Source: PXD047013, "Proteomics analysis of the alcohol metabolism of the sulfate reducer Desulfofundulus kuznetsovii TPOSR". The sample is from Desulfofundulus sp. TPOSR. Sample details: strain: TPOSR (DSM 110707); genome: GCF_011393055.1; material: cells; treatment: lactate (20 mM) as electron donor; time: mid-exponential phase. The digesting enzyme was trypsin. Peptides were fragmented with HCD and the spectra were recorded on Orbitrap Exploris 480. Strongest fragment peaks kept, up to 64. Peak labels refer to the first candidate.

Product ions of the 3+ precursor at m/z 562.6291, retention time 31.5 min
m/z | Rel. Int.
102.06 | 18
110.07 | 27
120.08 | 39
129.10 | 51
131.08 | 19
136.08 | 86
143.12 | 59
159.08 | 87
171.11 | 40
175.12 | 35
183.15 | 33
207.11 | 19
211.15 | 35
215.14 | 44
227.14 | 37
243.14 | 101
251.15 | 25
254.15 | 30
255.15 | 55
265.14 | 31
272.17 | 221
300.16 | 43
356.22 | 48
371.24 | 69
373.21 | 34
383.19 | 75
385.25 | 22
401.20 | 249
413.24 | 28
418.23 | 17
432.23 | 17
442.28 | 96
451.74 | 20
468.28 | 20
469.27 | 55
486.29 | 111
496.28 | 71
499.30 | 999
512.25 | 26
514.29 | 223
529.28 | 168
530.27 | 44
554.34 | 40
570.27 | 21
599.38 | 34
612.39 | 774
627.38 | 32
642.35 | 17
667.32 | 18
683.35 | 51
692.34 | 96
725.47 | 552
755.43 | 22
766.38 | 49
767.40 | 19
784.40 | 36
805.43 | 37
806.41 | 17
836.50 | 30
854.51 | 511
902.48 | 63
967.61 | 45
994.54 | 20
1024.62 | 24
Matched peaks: 175.12 = y1, 529.28 = y4, 265.14 = y4 2+, 692.34 = y5, 805.43 = y6, 902.48 = y7, 451.74 = y7 2+, 251.15 = b2, 570.27 = b5, 683.35 = b6, 784.40 = b7, 994.54 = b9, 512.25 = y4-NH3, 432.23 = b8-H2O 2+, 102.06 = Imm-E, 110.07 = Imm-H, 120.08 = Imm-F, 136.08 = Imm-Y
Sequence: LHFDGLTPLYPQER
P(correct): 0.90
Modified residues: none; Intensity explained: 14%; Bond coverage: 8 of 13; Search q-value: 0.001; From protein: Transcription termination factor Rho (rho, A0A6N7IT40); Measured neutral mass: 1684.865 Da